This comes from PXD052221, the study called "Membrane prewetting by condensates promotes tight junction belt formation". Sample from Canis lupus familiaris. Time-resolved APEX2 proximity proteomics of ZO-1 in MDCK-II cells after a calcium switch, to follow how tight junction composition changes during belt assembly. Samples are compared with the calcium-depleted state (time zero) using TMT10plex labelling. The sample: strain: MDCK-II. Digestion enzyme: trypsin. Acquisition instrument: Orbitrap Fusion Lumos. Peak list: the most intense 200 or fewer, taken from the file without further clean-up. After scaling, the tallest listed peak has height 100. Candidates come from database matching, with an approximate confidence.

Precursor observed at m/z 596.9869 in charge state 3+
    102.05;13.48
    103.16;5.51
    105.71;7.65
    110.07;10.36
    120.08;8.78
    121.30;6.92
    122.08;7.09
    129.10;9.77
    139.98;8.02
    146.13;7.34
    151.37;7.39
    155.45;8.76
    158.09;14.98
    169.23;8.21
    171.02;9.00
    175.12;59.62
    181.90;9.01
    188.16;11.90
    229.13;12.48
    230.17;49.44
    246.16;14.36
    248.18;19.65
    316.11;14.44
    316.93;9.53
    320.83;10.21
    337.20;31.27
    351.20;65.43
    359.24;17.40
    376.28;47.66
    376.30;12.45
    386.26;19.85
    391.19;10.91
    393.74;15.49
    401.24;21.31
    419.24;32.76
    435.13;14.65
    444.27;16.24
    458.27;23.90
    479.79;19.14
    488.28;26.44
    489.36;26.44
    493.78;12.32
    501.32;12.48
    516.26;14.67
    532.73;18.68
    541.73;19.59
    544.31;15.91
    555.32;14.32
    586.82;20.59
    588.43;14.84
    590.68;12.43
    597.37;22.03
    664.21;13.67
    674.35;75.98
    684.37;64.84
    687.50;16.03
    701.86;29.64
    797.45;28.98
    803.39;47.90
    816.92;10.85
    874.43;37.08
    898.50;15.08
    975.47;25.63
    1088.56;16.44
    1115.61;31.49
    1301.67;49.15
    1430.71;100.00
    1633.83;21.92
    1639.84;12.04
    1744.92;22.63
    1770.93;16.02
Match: [TMT6plex]-RWELTAEGEEIAR (confidence 0.99)
Elemental formula: C75[13C]4H126N21[15N]O25
Calculated mass: 1787.9369 Da
Intensity explained: 55%
Bond coverage: 10 of 12
Protein match: Phenylalanine--tRNA ligase alpha subunit (FARSA, A0A8C0TK37)
Position in protein: 60-72
Organism: Canis lupus
Peaks accounted for: 102.05 (Imm-E), 158.09 (y1-NH3), 175.12 (y1), 229.13 (y2-NH3), 230.17 (intact tag), 246.16 (y2), 316.11 (int(EGE)), 351.20 (b3^2), 359.24 (y3), 458.27 (b5^2), 488.28 (y4), 493.78 (b6^2), 555.32 (b2-NH3), 586.82 (b8^2), 674.35 (y6), 684.37 (b3-NH3), 797.45 (b4-NH3), 803.39 (y7), 874.43 (y8), 898.50 (b5-NH3), 975.47 (y9), 1088.56 (y10), 1115.61 (b7), 1301.67 (b9), 1430.71 (b10)